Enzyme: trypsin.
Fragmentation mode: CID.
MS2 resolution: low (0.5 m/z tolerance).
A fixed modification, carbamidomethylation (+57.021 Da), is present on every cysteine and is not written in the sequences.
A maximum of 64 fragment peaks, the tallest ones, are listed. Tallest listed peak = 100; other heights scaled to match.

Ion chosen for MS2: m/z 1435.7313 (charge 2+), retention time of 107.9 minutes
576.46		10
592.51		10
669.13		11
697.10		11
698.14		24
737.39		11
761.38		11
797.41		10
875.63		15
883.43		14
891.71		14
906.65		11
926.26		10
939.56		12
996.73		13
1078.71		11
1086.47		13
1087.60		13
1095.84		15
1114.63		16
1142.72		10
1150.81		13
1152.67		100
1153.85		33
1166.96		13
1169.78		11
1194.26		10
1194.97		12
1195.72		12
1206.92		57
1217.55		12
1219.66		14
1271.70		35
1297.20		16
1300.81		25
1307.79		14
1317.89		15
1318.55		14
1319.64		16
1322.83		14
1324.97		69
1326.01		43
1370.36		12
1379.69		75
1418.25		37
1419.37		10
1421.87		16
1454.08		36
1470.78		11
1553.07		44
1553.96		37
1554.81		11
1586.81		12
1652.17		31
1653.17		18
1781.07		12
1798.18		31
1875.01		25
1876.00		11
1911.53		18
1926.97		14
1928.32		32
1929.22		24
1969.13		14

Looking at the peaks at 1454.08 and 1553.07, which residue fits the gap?
The difference is 98.99, which corresponds to valine (V), residue mass 99.07.

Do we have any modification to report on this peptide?
No modification to report.

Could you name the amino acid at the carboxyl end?
L/I (leucine or isoleucine).

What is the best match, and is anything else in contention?
SLEEGQAVEFEVVEGDRGPQAANVVKL
Est. probability: 99%

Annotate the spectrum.
797.41 -> b8-NH3, 939.56 -> y9, 996.73 -> y10, 1078.71 -> y20(2+), 1152.67 -> y11, 1153.85 -> y11+i, 1206.92 -> y23(2+), 1219.66 -> b11, 1300.81 -> b12-H2O, 1324.97 -> y13, 1326.01 -> y13+i, 1454.08 -> y14, 1553.07 -> y15, 1553.96 -> y15+i, 1586.81 -> b15-NH3, 1652.17 -> y16, 1653.17 -> y16+i, 1781.07 -> y17, 1875.01 -> b17, 1876.00 -> b17+i, 1928.32 -> y18, 1929.22 -> y18+i

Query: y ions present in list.
y9, y10, y11, y13, y14, y15, y16, y17, y18, y20 and y23.

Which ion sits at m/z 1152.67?
Ion: y11. m/z: 1152.67. Corresponds to the last 11 residues (RGPQAANVVKL), charge 1+.